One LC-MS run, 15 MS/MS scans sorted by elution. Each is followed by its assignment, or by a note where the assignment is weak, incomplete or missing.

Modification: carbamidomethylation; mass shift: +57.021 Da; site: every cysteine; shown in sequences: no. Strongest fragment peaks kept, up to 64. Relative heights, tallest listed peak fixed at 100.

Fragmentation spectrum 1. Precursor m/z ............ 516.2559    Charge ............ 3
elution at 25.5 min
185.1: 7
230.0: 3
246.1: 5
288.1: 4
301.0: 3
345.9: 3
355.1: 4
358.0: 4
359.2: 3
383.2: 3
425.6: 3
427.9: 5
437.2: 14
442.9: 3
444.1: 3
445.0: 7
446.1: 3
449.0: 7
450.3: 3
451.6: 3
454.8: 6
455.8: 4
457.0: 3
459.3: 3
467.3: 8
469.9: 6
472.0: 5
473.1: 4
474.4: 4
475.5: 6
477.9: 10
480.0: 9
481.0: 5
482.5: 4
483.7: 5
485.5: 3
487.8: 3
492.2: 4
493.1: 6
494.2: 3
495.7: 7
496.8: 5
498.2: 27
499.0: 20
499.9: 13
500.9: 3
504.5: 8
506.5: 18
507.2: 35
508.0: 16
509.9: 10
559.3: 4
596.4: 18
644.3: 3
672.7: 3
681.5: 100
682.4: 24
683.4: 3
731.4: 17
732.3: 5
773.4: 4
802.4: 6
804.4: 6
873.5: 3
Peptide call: no reliable match

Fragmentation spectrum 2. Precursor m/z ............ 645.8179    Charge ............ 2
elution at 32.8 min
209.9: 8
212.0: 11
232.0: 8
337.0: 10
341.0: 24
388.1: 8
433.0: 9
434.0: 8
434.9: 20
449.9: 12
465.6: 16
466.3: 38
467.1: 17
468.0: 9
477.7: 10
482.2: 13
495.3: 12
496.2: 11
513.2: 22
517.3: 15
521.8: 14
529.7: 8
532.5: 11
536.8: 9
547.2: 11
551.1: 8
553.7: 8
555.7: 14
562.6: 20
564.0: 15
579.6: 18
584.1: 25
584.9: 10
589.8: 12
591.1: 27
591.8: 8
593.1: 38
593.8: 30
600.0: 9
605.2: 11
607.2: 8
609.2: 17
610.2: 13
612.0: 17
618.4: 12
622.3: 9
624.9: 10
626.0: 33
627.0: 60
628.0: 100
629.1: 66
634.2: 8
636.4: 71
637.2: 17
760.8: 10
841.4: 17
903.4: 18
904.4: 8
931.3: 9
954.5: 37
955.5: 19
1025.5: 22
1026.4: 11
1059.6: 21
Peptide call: ACGVTRPVIACS
Estimated confidence: near certain, 99%
Could also be: none in contention
Modified residues: only the fixed ones
Elemental formula: C52H91N17O17S2
Calculated mass: 1289.6220 Da
Fragment matches:
337.0 → y3+ +ACS
903.4 → y8+
1059.6 → y10+ +GV
232.0 → b2+ +AC
388.1 → b4+ +GV
841.4 → b8+
954.5 → b9+ +I
1025.5 → b10+ +A
593.1 → b11++ +C
636.4 → p-H2O++
904.4 → y8+ iso1
955.5 → b9+ iso1
1026.4 → b10+ iso1

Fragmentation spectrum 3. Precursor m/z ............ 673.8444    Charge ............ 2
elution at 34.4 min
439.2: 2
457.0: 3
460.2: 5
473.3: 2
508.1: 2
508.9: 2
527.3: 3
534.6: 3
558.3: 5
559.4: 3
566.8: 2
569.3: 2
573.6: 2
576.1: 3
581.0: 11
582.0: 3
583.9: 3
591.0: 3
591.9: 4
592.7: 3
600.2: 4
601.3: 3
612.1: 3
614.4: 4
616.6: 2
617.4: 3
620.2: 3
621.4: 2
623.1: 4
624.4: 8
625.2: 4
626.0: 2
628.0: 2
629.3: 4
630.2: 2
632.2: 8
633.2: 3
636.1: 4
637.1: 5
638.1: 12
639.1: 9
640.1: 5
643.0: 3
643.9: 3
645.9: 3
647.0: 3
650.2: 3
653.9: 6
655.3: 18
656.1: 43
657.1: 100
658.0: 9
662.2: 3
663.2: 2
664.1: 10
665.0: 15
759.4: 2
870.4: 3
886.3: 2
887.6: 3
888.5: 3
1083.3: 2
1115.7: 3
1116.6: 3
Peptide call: VMNNQEAVDVVK as its M+1 isotope
Estimated confidence: likely, 80%
Could also be: other (long shot, 20%)
Fragment matches:
460.2 → y4+
887.6 → y8+
1115.7 → y10+ +NN
886.3 → b8+
870.4 → y8-NH3+
569.3 → b5-H2O+
664.1 → p-H2O++

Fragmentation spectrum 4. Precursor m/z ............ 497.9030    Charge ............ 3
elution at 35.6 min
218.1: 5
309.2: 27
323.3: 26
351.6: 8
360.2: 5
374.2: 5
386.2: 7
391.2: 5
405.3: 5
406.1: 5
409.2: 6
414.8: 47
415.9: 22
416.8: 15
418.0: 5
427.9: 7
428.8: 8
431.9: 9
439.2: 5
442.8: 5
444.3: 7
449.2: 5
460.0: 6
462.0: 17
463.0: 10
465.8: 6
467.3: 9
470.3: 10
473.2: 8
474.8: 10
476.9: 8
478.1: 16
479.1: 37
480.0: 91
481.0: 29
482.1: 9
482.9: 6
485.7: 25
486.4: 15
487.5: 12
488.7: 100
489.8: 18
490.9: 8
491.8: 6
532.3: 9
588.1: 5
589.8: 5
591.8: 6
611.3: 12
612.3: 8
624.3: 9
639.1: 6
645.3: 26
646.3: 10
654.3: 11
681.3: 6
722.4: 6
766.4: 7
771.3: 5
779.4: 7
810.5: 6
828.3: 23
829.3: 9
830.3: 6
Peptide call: EAIHVIGCGYEDK as its M+1 isotope
Estimated confidence: near certain, 98%
Could also be: none in contention
Modified residues: only the fixed ones
Elemental formula: C64H99N17O22S
Calculated mass: 1489.6871 Da
Fragment matches:
391.2 → y3+ +EDK
611.3 → y5+ +GY
771.3 → y6+ +C
386.2 → y6++
828.3 → y7+ +G
414.8 → y7++
681.3 → y12++
532.3 → b5-H2O+
323.3 → b6-H2O++
431.9 → b8-H2O++
829.3 → y7+ iso1

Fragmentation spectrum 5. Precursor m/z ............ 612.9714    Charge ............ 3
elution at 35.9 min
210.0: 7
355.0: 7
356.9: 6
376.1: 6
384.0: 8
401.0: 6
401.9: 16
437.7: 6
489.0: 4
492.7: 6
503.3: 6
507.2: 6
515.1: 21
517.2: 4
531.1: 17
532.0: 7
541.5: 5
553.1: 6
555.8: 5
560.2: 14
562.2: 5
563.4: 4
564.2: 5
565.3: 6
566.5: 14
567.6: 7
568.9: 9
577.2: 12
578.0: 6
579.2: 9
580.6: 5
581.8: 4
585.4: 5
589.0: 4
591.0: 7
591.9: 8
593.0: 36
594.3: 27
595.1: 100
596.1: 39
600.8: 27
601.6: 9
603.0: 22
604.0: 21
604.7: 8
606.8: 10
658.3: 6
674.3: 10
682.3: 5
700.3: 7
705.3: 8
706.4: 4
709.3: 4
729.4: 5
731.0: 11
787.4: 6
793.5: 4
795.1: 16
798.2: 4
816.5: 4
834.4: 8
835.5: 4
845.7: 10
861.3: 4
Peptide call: SRVDEISSQESELQTK as its M+1 isotope
Estimated confidence: near certain, 99%
Could also be: none in contention
Modified residues: none
Elemental formula: C74H126N22O32
Calculated mass: 1834.8908 Da
Fragment matches:
376.1 → y3+ +QTK
705.3 → y6+ +SEL
834.4 → y7+ +E
568.9 → y10++ +SSQ
700.3 → b6+
787.4 → b7+ +S
437.7 → b8++ +S
566.5 → b10++ +QE
674.3 → b12++ +SE
731.0 → b13++ +L
795.1 → b14++ +Q
845.7 → b15++ +T
600.8 → b11-H2O++
606.8 → p-H2O+++
706.4 → y6+ iso1
835.5 → y7+ iso1

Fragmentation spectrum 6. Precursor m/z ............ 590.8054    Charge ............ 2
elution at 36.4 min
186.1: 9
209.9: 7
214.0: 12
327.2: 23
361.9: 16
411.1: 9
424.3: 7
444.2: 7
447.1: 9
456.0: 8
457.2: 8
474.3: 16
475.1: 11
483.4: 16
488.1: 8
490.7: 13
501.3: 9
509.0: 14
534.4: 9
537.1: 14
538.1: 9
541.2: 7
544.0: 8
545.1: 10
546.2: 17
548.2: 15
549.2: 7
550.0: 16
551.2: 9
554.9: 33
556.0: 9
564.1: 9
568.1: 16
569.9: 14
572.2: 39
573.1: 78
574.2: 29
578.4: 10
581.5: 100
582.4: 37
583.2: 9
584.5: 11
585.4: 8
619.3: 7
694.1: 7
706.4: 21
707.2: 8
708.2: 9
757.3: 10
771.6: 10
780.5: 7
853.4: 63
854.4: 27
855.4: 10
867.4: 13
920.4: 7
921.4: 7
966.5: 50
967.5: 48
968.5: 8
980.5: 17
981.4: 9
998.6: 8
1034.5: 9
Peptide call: NVIFSATDNAK as its M+1 isotope
Estimated confidence: near certain, 99%
Could also be: none in contention
Modified residues: none
Elemental formula: C51H82N14O18
Calculated mass: 1178.5932 Da
Fragment matches:
447.1 → y4+
548.2 → y5+ +T
619.3 → y6+ +A
706.4 → y7+ +S
853.4 → y8+ +F
966.5 → y9+ +I
214.0 → b2+ +NV
327.2 → b3+ +I
474.3 → b4+ +F
457.2 → b4-NH3+
186.1 → a2+
581.5 → p-H2O++
549.2 → y5+ iso1
707.2 → y7+ iso1
854.4 → y8+ iso1

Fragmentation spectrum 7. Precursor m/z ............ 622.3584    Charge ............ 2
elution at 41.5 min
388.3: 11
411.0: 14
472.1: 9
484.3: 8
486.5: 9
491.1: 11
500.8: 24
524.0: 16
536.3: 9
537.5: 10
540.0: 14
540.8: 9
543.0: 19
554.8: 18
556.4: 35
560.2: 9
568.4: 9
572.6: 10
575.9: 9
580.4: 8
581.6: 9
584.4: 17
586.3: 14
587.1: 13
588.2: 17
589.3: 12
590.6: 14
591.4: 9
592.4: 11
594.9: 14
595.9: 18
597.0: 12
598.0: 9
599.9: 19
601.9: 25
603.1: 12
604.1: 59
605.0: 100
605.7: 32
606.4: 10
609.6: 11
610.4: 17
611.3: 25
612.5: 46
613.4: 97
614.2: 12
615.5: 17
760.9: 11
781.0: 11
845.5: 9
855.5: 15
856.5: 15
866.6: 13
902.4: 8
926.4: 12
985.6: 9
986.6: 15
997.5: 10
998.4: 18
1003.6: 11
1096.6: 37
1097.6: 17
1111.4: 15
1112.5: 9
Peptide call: SAVELQQVAAVK as its M+1 isotope
Estimated confidence: near certain, 99%
Could also be: none in contention
Modified residues: none
Elemental formula: C54H95N15O18
Calculated mass: 1241.6980 Da
Fragment matches:
388.3 → y4+
615.5 → y6+ +QV
985.6 → y9+ +ELQ
543.0 → y10++ +V
855.5 → b8+
926.4 → b9+ +A
997.5 → b10+ +A
1096.6 → b11+ +V
484.3 → y9-H2O++
610.4 → b6-H2O+
611.3 → b6-NH3+
612.5 → p-H2O++
1097.6 → b11+ iso1

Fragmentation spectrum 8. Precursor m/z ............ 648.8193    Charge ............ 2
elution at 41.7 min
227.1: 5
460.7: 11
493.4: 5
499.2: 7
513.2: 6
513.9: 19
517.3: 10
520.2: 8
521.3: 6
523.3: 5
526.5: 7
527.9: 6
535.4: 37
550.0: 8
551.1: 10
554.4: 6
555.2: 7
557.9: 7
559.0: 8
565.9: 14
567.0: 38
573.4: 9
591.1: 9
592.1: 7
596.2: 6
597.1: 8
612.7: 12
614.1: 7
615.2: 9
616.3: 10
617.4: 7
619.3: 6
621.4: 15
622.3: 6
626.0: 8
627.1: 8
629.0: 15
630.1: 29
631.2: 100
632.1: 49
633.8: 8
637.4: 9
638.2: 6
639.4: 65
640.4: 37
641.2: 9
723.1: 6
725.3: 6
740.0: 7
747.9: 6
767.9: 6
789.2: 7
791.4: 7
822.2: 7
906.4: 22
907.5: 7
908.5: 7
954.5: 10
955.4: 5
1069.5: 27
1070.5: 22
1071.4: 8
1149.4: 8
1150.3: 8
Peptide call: LLYDCNEQLK as its M+1 isotope
Estimated confidence: near certain, 99%
Could also be: none in contention
Modified residues: only the fixed ones
Elemental formula: C56H90N14O19S
Calculated mass: 1294.6227 Da
Fragment matches:
517.3 → y4+
631.2 → y5+ +N
791.4 → y6+ +C
906.4 → y7+ +D
1069.5 → y8+ +Y
535.4 → y8++
227.1 → b2+ +LL
1149.4 → b9+
639.4 → p-H2O++
632.1 → y5+ iso1
907.5 → y7+ iso1
1070.5 → y8+ iso1

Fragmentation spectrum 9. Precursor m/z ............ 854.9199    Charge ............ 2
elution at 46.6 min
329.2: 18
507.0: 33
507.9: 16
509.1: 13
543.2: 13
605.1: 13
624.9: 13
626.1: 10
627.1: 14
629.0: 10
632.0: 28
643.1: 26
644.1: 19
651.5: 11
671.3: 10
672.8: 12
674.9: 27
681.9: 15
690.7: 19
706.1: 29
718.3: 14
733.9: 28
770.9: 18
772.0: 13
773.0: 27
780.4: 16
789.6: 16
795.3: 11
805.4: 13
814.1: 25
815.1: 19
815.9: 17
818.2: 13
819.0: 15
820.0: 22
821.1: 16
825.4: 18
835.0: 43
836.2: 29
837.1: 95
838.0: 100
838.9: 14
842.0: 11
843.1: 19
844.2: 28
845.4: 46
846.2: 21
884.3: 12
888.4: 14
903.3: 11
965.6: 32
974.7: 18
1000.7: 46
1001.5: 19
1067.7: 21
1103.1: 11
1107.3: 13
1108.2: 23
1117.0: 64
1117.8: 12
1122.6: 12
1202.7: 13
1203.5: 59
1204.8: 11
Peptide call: DNVEYIAGGATQNSIR as its M+1 isotope
Estimated confidence: toss-up, 55%
Could also be: other (toss-up, 45%)
Fragment matches:
718.3 → y6+
789.6 → y7+ +A
903.3 → y9+ +GG
974.7 → y10+ +A
329.2 → b3+ +DNV
805.4 → b7+
845.4 → p-H2O++

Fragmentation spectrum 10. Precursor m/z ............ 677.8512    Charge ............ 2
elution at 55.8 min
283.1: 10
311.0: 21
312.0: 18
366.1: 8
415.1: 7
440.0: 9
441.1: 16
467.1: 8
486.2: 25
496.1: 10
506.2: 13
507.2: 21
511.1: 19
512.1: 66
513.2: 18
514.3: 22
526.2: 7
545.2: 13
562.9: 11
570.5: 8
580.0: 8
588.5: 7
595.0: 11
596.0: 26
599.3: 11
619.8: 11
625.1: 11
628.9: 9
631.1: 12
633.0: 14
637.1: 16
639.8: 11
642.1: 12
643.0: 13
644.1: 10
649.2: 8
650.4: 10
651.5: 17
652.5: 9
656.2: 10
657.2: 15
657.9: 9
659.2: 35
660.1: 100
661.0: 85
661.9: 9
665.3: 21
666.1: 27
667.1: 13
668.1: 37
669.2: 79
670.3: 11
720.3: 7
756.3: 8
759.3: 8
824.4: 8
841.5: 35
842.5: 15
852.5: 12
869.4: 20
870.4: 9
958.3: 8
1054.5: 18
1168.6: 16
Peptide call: SAELIGNAIANNPA
Estimated confidence: near certain, 99%
Could also be: none in contention
Modified residues: none
Elemental formula: C57H95N17O21
Calculated mass: 1353.6888 Da
Fragment matches:
415.1 → y4+
486.2 → y5+ +A
599.3 → y6+ +I
670.3 → y7+ +A
841.5 → y9+ +GN
514.3 → b5+
756.3 → b8+ +GNA
869.4 → b9+ +I
1054.5 → b11+ +AN
1168.6 → b12+ +N
283.1 → y3-H2O+
824.4 → y9-NH3+
852.5 → b9-NH3+
669.2 → p-H2O++
842.5 → y9+ iso1
870.4 → b9+ iso1

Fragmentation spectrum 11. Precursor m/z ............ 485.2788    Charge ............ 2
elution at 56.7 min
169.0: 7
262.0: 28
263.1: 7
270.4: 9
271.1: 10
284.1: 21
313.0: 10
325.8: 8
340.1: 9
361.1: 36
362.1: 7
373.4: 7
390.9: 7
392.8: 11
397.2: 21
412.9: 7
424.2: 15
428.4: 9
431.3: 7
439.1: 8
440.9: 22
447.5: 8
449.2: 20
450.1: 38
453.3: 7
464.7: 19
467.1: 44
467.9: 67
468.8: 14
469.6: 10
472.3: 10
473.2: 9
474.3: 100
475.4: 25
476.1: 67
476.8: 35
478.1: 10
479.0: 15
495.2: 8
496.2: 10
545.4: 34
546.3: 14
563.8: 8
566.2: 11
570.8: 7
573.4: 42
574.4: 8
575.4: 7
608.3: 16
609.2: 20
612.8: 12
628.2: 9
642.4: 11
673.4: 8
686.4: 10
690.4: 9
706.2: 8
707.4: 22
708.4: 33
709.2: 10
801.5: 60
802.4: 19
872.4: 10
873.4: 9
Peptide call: PADLVLWR
Estimated confidence: very likely, 95%
Could also be: PADVLLWR (long shot, 5%)
Modified residues: none
Elemental formula: C46H72N12O11
Calculated mass: 968.5444 Da
Fragment matches, assuming the first:
361.1 → y2+ +WR
474.3 → y3+ +L
573.4 → y4+ +V
686.4 → y5+ +L
801.5 → y6+ +D
872.4 → y7+ +A
169.0 → b2+ +PA
284.1 → b3+ +D
397.2 → b4+ +L
496.2 → b5+ +V
609.2 → b6+ +L
478.1 → b5-H2O+
476.1 → p-H2O++
362.1 → y2+ iso1
475.4 → y3+ iso1
574.4 → y4+ iso1
802.4 → y6+ iso1

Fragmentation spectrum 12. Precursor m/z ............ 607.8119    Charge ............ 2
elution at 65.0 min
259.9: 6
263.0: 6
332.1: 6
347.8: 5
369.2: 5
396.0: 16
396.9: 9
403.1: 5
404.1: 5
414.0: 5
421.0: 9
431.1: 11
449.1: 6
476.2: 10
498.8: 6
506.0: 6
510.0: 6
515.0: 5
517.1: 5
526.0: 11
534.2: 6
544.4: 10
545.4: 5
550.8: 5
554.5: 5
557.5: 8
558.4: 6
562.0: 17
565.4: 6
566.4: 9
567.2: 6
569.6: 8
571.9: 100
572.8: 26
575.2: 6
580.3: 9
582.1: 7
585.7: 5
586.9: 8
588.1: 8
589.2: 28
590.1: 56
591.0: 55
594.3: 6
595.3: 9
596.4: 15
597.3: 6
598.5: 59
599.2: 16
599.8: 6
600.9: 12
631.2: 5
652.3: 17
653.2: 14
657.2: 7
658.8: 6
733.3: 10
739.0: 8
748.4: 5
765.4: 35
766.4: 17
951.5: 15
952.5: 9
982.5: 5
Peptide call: FDSVLSSIMSK as its M+1 isotope
Estimated confidence: near certain, 99%
Could also be: none in contention
Modified residues: none
Elemental formula: C53H88N12O18S
Calculated mass: 1212.6060 Da
Fragment matches:
652.3 → y6+
765.4 → y7+ +L
951.5 → y9+ +SV
476.2 → y9++
263.0 → b2+ +FD
449.1 → b4+ +SV
748.4 → y7-NH3+
332.1 → b3-H2O+
431.1 → b4-H2O+
544.4 → b5-H2O+
631.2 → b6-H2O+
598.5 → p-H2O++
766.4 → y7+ iso1
952.5 → y9+ iso1

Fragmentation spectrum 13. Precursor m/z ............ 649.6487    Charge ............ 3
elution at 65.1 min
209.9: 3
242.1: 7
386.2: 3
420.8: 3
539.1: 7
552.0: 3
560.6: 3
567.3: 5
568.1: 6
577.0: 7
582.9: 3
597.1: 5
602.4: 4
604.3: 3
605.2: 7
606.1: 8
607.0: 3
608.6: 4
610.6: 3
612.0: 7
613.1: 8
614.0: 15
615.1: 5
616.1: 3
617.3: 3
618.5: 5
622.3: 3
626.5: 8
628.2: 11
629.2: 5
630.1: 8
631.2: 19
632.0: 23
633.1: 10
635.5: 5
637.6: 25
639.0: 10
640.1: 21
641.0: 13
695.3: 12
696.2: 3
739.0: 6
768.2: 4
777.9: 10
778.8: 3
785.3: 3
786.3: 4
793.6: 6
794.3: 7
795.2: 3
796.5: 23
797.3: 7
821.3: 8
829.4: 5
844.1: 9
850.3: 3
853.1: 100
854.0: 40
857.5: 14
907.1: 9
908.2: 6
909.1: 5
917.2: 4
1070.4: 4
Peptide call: LQIDCLHNSAVM[+15.9949]ELMR as its M+1 isotope
Estimated confidence: likely, 75%
Could also be: LQIDCLHNSAVMELM[+15.9949]R as its M+1 isotope (long shot, 20%)
Fragment matches, assuming the first:
695.3 → y5+
794.3 → y6+ +V
739.0 → y12++
796.5 → y13++ +D
853.1 → y14++ +I
917.2 → y15++ +Q
242.1 → b2+ +LQ
577.0 → b10++
626.5 → b11++ +V
844.1 → y14-H2O++
613.1 → b5-NH3+
696.2 → y5+ iso1
795.2 → y6+ iso1

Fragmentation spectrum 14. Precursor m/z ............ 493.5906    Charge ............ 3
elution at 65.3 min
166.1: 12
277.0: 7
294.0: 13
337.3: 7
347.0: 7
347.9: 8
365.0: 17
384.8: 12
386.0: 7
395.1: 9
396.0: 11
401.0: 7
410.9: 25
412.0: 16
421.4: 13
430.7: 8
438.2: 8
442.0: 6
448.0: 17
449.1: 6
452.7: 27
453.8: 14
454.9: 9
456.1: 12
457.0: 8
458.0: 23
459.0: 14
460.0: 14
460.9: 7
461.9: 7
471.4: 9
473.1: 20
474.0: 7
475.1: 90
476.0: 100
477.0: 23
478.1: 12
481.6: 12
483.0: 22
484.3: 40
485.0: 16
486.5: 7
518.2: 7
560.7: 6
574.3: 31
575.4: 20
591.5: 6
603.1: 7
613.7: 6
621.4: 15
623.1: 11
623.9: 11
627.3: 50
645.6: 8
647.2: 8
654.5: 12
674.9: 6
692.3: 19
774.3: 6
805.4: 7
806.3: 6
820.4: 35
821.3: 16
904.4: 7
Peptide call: GISM[+15.9949]AVDDVVTNLK as its M+1 isotope
Estimated confidence: near certain, 99%
Could also be: none in contention
Modified residues: oxidation on M4
Elemental formula: C62H108N16O23S
Calculated mass: 1476.7494 Da
Fragment matches:
475.1 → y4+
574.3 → y5+ +V
654.5 → y12++
476.0 → b5+
805.4 → b8+ +VDD
904.4 → b9+ +V
452.7 → b9++ or y8++
477.0 → b5+ iso1

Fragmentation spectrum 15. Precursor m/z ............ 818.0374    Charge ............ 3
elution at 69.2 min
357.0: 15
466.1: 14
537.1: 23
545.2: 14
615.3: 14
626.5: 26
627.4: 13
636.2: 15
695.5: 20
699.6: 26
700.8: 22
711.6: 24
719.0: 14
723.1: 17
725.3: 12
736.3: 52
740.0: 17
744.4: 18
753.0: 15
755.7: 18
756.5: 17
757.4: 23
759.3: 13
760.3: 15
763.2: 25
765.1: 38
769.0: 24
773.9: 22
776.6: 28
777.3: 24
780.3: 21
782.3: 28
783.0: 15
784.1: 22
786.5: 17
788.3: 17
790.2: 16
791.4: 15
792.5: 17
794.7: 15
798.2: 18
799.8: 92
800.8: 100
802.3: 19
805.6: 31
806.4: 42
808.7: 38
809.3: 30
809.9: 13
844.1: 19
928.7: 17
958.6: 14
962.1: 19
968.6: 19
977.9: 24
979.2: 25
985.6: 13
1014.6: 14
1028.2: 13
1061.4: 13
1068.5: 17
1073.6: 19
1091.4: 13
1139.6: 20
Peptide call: SFYVECPAVQAMSDTEVAQYR as its M+1 isotope
Estimated confidence: likely, 65%
Could also be: other (long shot, 35%)
Fragment matches:
466.1 → y3+ +QYR
537.1 → y4+ +A
636.2 → y5+ +V
765.1 → y6+ +E
1068.5 → y9+ +SDT
977.9 → y17++
736.3 → b13++
844.1 → b15++ +DT

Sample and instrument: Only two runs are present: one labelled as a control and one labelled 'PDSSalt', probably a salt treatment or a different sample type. Digestion enzyme: trypsin. The data were collected using CID fragmentation. The fragment scans are low resolution (about ±0.5 m/z).